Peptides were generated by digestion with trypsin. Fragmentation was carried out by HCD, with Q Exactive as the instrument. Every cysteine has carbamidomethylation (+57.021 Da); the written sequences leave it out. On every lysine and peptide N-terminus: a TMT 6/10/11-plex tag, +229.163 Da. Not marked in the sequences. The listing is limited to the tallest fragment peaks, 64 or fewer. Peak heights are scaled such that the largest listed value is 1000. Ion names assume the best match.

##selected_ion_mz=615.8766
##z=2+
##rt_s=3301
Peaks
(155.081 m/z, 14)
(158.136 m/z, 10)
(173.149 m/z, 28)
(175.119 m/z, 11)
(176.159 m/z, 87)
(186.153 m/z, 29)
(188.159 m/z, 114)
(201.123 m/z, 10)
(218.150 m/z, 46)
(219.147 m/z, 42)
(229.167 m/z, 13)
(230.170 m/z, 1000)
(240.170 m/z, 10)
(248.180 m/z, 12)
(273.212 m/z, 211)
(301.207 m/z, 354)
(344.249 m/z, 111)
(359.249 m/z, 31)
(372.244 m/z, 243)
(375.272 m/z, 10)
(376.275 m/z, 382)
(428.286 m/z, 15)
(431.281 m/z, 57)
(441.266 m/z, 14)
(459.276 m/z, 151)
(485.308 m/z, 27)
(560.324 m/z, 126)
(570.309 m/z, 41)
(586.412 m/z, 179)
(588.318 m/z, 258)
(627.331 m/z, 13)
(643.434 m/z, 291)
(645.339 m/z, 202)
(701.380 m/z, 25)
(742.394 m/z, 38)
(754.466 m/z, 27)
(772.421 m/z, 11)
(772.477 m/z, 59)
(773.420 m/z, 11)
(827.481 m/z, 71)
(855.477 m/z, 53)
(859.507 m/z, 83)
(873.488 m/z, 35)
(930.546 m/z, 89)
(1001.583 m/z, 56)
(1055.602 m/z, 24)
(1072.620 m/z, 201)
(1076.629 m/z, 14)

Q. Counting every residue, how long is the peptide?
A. 8 amino acid residues.

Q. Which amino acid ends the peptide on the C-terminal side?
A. Lysine [K].

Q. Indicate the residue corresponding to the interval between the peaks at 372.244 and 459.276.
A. Gap of 87.032 observed, consistent with residue mass 87.032 for serine (S).

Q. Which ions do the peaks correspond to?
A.
* 376.275 = y1
* 586.412 = y3
* 643.434 = y4
* 772.477 = y5
* 859.507 = y6
* 930.546 = y7
* 301.207 = b1
* 372.244 = b2
* 459.276 = b3
* 588.318 = b4
* 645.339 = b5
* 742.394 = b6
* 855.477 = b7
* 359.249 = y1-17
* 754.466 = y5-18
* 441.266 = b3-18
* 570.309 = b4-18
* 627.331 = b5-18
* 273.212 = a1
* 344.249 = a2
* 431.281 = a3
* 560.324 = a4
* 827.481 = a7
* 155.081 = int GP
* 230.170 = whole tag

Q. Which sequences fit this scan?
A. AASEGPLK
How sure: 99%
Lower-ranked matches: none